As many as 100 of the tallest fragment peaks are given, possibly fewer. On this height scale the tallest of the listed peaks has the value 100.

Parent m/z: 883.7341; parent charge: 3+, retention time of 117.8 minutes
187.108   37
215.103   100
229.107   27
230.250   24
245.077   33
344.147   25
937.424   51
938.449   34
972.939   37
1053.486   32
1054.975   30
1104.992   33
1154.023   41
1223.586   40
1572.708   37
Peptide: VDEPTYADSVSDFGLDFETEREK
Match confidence: probable, 90%
Chemical formula: C115H169N27O45
Theoretical neutral mass: 2648.1766 Da
Error: +1.5 ppm
Matched intensity: 79%
Backbone bonds with an ion: 9 of 22
From protein: Calpain clp-4 (clp-4, Q8IAA9)
Location: 211-233
Precursor neutral mass: 2648.180 Da
Residues whose order the peaks leave open: V1-D2, T5-Y6, D8-V10, S11-F13, G14-L15, F17-K23
Identified fragments: a2 (187.108) | b2 (215.103) | internal DE (245.077) | b3 (344.147) | y16^2 (937.424) | y7 (938.449) | y17^2 (972.939) | y8 (1053.486) | y19^2 (1104.992) | y10 (1223.586) | y13 (1572.708)

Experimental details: In terms of species, the sample is from Caenorhabditis elegans. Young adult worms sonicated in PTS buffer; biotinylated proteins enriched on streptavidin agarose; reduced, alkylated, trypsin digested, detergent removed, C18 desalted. Recorded for this sample: material: whole animals, neuronal proteins labelled by TurboID; genotype: pan-neuronal pkc-1(A160E) gain of function; pan-neuronal TurboID; time: young adult; extract: streptavidin-enriched proteins, total peptides. The digestion used trypsin. Instrument used: Q Exactive HF. Fragmentation used: HCD.